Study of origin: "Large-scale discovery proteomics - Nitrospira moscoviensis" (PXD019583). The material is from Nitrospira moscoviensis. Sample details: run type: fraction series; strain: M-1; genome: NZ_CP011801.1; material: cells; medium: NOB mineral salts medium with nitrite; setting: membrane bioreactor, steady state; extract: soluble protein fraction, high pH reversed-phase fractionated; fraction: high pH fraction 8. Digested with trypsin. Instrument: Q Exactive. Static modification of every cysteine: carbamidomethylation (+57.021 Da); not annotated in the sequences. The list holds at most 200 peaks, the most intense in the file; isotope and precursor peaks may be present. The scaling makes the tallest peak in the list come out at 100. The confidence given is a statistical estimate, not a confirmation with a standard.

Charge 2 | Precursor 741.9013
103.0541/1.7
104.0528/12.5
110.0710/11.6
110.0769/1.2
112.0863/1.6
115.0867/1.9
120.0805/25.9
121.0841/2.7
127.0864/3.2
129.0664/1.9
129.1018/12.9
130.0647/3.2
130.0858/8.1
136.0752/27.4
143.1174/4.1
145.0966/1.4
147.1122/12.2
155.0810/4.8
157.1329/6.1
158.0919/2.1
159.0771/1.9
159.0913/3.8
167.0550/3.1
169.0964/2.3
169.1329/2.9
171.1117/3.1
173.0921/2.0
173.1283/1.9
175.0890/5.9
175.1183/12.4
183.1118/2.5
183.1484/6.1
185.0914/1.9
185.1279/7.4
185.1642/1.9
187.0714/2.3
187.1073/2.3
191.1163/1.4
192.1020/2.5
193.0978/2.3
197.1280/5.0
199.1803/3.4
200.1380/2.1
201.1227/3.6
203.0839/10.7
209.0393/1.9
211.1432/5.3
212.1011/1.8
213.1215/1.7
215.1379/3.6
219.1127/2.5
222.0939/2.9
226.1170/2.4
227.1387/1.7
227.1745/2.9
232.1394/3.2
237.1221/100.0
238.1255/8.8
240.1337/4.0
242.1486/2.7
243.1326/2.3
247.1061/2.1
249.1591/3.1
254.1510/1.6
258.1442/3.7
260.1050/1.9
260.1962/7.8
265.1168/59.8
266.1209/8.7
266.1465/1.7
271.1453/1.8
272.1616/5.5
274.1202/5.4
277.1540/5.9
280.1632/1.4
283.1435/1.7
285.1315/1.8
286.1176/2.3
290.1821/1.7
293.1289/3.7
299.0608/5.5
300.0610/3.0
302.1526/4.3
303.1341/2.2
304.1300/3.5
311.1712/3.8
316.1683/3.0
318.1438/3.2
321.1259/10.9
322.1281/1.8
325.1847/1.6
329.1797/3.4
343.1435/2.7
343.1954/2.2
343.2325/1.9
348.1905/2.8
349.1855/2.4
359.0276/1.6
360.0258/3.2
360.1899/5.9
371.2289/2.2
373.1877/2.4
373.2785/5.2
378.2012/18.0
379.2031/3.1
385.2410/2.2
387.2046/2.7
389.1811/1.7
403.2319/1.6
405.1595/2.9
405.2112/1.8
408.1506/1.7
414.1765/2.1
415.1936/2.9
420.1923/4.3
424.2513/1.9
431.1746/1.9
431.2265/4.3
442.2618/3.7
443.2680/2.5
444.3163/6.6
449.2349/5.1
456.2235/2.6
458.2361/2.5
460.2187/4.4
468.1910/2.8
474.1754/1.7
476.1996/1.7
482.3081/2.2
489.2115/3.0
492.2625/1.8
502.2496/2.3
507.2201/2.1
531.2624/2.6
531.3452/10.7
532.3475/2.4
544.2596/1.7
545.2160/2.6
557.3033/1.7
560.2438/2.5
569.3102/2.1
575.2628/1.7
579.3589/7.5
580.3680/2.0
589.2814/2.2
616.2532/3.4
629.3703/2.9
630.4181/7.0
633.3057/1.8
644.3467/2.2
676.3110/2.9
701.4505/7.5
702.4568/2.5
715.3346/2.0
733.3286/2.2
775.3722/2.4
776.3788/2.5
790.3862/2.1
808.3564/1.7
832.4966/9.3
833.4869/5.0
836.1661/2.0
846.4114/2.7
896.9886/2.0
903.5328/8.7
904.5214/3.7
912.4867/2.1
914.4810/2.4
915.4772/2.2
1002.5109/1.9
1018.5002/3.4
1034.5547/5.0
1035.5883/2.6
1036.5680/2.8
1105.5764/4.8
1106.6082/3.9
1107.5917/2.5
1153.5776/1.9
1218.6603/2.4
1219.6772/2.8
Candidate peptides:
  TYLAMAMAVSALIK (near certain)
Chemical formula: C67H115N15O18S2 | Calculated mass: 1481.7986 Da | Error: -7.1 ppm | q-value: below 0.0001 | Source protein: PhoH-like protein (ybeZ, A0A0K2GJL4) | Taxon: Nitrospira moscoviensis | Stretches of unproven order: T1-Y2
Assignments: M immonium (104.0528) | y1-H2O (129.1018) | y1-NH3 (130.0858) | Y immonium (136.0752) | int AV-CO (143.1174) | y1 (147.1122) | int LA-CO (157.1329) | int SA (159.0771) | int VS-H2O (169.0964) | int AV (171.1117) | int AM-CO (175.0890) | int LA (185.1279) | int VS (187.1073) | int LI-CO (199.1803) | int AM (203.0839) | int LI (227.1745) | a2 (237.1221) | a2 13C (238.1255) | int AVS-H2O (240.1337) | b2-H2O (247.1061) | int YL-CO (249.1591) | int SAL-H2O (254.1510) | int AVS (258.1442) | y2 (260.1962) | b2 (265.1168) | b2 13C (266.1209) | int SAL (272.1616) | int AMA (274.1202) | int YL (277.1540) | int MAV (302.1526) | int LAM (316.1683) | int AVSA (329.1797) | int YLA (348.1905) | b3-H2O (360.1899) | int VSAL (371.2289) | int AMAV (373.1877) | y3 (373.2785) | b3 (378.2012) | b3 13C (379.2031) | int SALI (385.2410) | int LAMA (387.2046) | int MAVS (389.1811) | int AMAM (405.1595) | b4-H2O (431.2265) | y4 (444.3163) | b4 (449.2349) | y5 (531.3452) | y5 13C (532.3475) | y6 (630.4181) | b6-H2O (633.3057) | y7 (701.4505) | y7 13C (702.4568) | y8 (832.4966) | y9 (903.5328) | y10 (1034.5547)